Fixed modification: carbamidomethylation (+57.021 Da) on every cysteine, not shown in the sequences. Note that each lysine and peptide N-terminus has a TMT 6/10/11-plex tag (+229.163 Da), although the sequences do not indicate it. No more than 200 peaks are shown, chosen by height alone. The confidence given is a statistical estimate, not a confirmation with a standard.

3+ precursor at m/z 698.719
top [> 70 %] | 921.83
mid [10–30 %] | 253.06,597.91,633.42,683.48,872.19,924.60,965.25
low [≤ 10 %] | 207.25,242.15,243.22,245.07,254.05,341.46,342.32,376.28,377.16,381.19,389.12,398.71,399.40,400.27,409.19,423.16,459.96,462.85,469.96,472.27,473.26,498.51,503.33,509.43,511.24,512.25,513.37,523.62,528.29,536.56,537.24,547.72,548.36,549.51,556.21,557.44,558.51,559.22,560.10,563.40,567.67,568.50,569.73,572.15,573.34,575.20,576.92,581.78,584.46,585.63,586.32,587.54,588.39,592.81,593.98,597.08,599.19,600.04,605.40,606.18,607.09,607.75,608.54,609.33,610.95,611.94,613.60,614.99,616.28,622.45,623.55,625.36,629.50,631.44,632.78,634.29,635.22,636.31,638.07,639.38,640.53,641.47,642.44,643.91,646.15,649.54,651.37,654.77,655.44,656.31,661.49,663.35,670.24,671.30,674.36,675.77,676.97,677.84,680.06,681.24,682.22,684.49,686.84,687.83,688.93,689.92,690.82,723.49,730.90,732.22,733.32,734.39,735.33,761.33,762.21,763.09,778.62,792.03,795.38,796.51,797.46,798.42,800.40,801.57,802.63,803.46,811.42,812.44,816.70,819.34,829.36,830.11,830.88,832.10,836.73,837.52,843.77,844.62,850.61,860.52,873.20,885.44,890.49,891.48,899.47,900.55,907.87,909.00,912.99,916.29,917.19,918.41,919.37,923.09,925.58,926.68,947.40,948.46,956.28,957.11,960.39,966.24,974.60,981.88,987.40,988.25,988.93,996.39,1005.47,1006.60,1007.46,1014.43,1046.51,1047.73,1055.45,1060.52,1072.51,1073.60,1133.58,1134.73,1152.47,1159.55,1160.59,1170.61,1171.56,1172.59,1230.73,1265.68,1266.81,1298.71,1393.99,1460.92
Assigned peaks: 253.06 [y2] | 572.15 [y5] | 573.34 [y5 M+1] | 584.46 [b4] | 633.42 [b10^2] | 683.48 [b5] | 684.49 [b5 M+1] | 762.21 [b12^2] | 796.51 [b6] | 797.46 [b6 M+1] | 843.77 [b13^2] | 872.19 [b14^2] | 921.83 [b15^2] | 924.60 [b7] | 925.58 [b7 M+1] | 965.25 [b16^2] | 1073.60 [y9] | 1134.73 [b9] | 1170.61 [y10] | 1171.56 [y10 M+1]
Assignment: GIIAVLQPIMQEYGVSF (very likely)
Molecular formula: C95[13C]4H157N20[15N]O26S; Theoretical neutral mass: 2093.1434 Da; Share of listed intensity explained: 48%; Taxon: Rattus norvegicus; Measured neutral mass: 2093.135 Da; Stretches of unproven order: G1-A4, Q11-E12

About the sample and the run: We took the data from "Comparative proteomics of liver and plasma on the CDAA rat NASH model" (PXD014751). The specimen is from Rattus norvegicus. Recorded for this sample: strain: Han Wistar (RjHan:WI); time: 12 weeks on diet; diet: CDAA and CSAA animals mixed in one TMT plex. The proteins were cleaved with trypsin. Precursors were fragmented using CID; instrument: Orbitrap Fusion Lumos. Fragment tolerance: 0.5 m/z.